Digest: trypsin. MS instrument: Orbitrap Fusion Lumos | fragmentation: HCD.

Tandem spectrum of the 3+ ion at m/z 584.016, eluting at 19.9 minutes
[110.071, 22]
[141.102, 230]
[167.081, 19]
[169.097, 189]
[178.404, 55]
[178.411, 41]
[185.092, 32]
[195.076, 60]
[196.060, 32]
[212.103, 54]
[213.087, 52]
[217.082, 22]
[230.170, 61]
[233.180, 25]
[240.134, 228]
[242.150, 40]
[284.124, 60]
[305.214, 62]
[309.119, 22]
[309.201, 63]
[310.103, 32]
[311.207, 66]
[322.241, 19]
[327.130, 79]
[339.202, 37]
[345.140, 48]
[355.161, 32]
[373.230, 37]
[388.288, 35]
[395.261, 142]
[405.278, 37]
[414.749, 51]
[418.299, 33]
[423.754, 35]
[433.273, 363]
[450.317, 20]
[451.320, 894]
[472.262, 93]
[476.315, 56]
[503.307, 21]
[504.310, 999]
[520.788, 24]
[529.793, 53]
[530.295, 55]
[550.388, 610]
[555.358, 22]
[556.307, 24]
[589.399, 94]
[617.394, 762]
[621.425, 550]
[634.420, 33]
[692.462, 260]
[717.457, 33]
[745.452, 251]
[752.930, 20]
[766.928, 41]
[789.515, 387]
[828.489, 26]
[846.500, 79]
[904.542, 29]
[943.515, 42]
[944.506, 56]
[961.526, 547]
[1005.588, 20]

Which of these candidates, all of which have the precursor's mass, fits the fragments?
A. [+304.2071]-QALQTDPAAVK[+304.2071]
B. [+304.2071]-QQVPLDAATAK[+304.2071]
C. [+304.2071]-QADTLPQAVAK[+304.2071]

A, peptide [+304.2071]-QALQTDPAAVK[+304.2071]. Count the b and y ions that match: 14 for A, 2 for B and 5 for C.

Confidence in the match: firm
Fragment assignments: 504.310 b2; 451.320 y1; 617.394 b3; 550.388 y2; 621.425 y3; 961.526 b6; 789.515 y5; 433.273 b1; 692.462 y4; 745.452 b4; 141.102 int. PA-CO; 240.134 int. PAA; 169.097 int. PA; 395.261 y5++; 589.399 a3; 327.130 int. QTD-H2O; 846.500 b5; 305.214 tag ion; 284.124 int. DPA; 944.506 b6-NH3; 476.315 a2; 213.087 int. DP; 345.140 int. QTD; 943.515 b6-H2O; 242.150 int. LQ; 339.202 int. PAAV; 405.278 a1; 717.457 a4; 185.092 int. DP-CO; 355.161 int. DPAA; 904.542 y6; 828.489 b5-H2O; 217.082 int. TD; 1005.588 y7